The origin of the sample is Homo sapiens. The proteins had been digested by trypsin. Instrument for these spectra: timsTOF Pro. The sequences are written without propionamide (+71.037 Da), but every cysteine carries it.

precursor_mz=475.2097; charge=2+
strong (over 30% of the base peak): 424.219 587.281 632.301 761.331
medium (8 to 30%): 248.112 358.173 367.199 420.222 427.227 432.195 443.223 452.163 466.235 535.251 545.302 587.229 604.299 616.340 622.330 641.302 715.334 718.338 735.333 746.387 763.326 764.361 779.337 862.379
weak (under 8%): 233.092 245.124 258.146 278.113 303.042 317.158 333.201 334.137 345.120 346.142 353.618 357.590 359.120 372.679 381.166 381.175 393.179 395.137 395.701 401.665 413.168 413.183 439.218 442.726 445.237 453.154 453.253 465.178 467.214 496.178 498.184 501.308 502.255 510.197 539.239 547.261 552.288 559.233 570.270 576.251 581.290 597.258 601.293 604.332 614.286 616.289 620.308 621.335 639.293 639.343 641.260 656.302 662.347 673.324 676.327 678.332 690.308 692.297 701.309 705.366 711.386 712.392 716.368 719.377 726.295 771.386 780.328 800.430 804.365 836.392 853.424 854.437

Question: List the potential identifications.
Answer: {"STCYGGYK": "99%"}

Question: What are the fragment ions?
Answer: 367.199 y3, 424.219 y4, 587.281 y5, 761.331 y6, 381.166 y6 2+, 862.379 y7, 345.120 b3-H2O, 278.113 int. YGG, 395.137 int. CYG, 452.163 int. CYGG

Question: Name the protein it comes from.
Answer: Fibrillin-1 (FBN1, P35555), residues 659 to 666.

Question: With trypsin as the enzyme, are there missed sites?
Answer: None present.